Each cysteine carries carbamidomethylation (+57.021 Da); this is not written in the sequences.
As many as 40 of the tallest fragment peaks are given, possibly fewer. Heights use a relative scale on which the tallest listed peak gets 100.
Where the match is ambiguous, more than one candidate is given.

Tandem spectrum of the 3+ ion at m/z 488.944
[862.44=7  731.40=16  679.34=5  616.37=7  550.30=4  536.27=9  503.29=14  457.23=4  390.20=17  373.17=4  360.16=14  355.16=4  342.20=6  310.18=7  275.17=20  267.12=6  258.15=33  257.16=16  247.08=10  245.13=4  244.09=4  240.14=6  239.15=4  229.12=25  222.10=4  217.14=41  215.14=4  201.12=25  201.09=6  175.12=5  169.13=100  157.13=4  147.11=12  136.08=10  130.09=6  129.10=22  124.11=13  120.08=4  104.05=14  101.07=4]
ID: IAEILNKFPEYK (0.90)
Modifications: none; Matched intensity: 14%; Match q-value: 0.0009; Protein: OmpA-like domain-containing protein (HMPREF9195_00885, A0AA87NSX2); Position in protein: 1271-1282
Marked peaks: imm. F = 120.08 | y1-H2O = 129.10 | y1-NH3 = 130.09 | imm. Y = 136.08 | y1 = 147.11 | a2 = 157.13 | y2 = 310.18 | y4 = 536.27
Probable second peptide in the scan: LMDILDQK (2+, m/z 488.26): b2 = 245.13 | y2 = 275.17 | b3 = 360.16 | y3 = 390.20 | y4 = 503.29 | y6 = 731.40 | y7 = 862.44

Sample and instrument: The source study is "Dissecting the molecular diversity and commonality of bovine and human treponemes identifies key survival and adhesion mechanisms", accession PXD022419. The sample: material: cell pellet. Proteolytic enzyme: trypsin. Tandem mass spectra were obtained on Q Exactive.